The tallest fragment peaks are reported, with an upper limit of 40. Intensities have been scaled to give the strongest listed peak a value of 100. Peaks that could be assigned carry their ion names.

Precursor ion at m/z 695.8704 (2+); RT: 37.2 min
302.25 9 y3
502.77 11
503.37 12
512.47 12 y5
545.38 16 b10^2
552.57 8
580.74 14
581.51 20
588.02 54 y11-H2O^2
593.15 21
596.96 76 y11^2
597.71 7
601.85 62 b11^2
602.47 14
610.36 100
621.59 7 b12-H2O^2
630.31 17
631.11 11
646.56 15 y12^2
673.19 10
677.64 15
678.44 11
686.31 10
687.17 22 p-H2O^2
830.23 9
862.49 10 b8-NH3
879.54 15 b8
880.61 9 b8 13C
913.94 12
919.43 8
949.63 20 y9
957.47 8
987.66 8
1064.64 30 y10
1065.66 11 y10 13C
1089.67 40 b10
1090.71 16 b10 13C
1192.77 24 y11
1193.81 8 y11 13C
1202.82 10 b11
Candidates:
1) VVQDGNEHPIIGL [very high, 99%]
Modified residues: none | Formula: C61H99N17O20 | Monoisotopic mass: 1389.7252 Da | Explained intensity: 59% | Bonds covered: 7 of 12 | From protein: NAD kinase 2 (nadK2, O34934) | Protein positions: 214-226 | Organism: Bacillus subtilis | Residues whose order the peaks leave open: G5-H8, P9-I10, G12-L13

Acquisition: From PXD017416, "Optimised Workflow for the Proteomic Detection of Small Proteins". Organism(s): Bacillus subtilis subsp. subtilis str. 168. The sample: strain: 168 trp+; material: cells (intracellular proteins); extract: Lys-C digest; method: LTQ Orbitrap Elite, CID. Fragmentation technique: CID. The fragment scans are low resolution (about ±0.5 m/z).